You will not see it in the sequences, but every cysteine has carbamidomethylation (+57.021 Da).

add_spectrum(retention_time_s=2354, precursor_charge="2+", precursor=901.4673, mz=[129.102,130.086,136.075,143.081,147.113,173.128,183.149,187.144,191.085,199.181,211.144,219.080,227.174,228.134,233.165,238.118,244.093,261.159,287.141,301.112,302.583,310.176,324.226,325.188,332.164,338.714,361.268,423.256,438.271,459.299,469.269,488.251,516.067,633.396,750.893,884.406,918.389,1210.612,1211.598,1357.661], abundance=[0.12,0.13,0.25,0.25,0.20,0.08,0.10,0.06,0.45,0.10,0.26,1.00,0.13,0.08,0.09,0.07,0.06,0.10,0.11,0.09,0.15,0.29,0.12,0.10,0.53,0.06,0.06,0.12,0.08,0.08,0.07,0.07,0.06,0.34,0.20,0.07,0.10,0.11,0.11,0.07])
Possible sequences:
  SMILFGNEYNPLIYK [0.99]
Precursor error: +4.4 ppm
Bond coverage: 7 of 14
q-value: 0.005
Protein: Multidrug resistance-associated protein 1 (PF3D7_0112200, Q9U0N4)
Location: 744-758
Species: Plasmodium falciparum
Order not shown by the fragments: S1-M2, L4-F5, G6-N10, P11-L12
Annotation: y1 +K at 147.113, y2 +Y at 310.176, y3 +I at 423.256, y5 +PL at 633.396, y10 at 1210.612, b2 +SM at 219.080, b3 +I at 332.164, y1-H2O at 129.102, y1-NH3 at 130.086, a2 at 191.085, int. PL-CO at 183.149, int. IL-CO at 199.181, int. PL at 211.144, int. IL at 227.174, int. LF-CO at 233.165, int. NE at 244.093, int. LF at 261.159, int. GNE at 301.112, int. PLI at 324.226, int. NPL at 325.188, int. NPLI at 438.271, int. YNPL at 488.251, imm. Y at 136.075

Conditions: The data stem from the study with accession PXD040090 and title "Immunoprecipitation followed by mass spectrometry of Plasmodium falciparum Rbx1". The sample was prepared from Plasmodium falciparum 3D7. Sample conditions: genotype: episomal PfRbx1-myc expression; treatment: Myc-Trap immunoprecipitation; extract: anti-Myc immunoprecipitate eluate. The protease used was trypsin. Mass spectrometer: Q Exactive HF. Fragmentation method: HCD.